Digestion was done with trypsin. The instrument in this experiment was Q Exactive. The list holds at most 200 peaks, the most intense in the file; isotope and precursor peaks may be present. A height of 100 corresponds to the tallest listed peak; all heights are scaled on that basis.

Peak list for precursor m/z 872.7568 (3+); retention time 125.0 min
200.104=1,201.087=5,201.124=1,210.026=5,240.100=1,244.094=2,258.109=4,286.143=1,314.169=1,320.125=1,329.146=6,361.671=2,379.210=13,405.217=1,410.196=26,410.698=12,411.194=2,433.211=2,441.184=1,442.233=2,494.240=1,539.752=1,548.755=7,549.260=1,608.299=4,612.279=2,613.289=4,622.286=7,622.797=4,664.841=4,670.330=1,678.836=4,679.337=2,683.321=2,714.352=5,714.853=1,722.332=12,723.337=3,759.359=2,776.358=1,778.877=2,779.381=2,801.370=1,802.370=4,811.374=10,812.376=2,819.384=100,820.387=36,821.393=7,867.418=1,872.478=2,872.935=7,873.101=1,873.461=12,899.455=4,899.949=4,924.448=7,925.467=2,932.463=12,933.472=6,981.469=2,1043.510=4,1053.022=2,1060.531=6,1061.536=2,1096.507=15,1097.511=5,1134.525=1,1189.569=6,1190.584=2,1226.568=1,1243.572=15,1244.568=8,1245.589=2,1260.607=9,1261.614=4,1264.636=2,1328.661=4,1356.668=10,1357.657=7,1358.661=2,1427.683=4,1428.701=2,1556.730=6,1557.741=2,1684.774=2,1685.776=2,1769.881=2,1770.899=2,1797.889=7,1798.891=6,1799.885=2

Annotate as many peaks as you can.
379.210 y3; 494.240 y4; 722.332 y6; 361.671 y6^2+; 819.384 y7; 410.196 y7^2+; 932.463 y8; 1060.531 y9; 1189.569 y10; 1260.607 y11; 612.279 b5; 683.321 b6; 811.374 b7; 924.448 b8; 981.469 b9; 1096.507 b10; 548.755 b10^2+; 1243.572 b11; 622.286 b11^2+; 1356.668 b12; 678.836 b12^2+; 1427.683 b13; 714.352 b13^2+; 1556.730 b14; 778.877 b14^2+; 1684.774 b15; 1797.889 b16; 899.455 b16^2+; 801.370 y7-H2O; 802.370 y7-NH3; 1043.510 y9-NH3; 539.752 b10-H2O^2+; 1226.568 b11-NH3; 613.289 b11-H2O^2+; 670.330 b12-NH3^2+; 1053.022 b19-H2O^2+; 1328.661 a12; 1769.881 a16; 200.104 internal AQ; 201.087 internal AE; 240.100 internal EQ-H2O; 258.109 internal EQ; 286.143 internal LGD; 320.125 internal GDF; 329.146 internal AEQ; 433.211 internal LGDF; 441.184 internal PPMD; 442.233 internal IAEQ; 410.698 y7^2+ isotope; 549.260 b10^2+ isotope; 679.337 b12^2+ isotope; 714.853 b13^2+ isotope; 723.337 y6 isotope; 779.381 b14^2+ isotope; 812.376 b7 isotope; 820.387 y7 isotope; 821.393 y7 2nd isotope; 899.949 b16^2+ isotope; 933.472 y8 isotope; 1061.536 y9 isotope; 1097.511 b10 isotope; 1244.568 b11 isotope; 1261.614 y11 isotope; 1557.741 b14 isotope; 1685.776 b15 isotope; 1770.899 a16 isotope; 1798.891 b16 isotope; 1799.885 b16 2nd isotope

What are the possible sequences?
ERNPDAQLGDFIAEQLPPMDFGR
Reliability: 0.99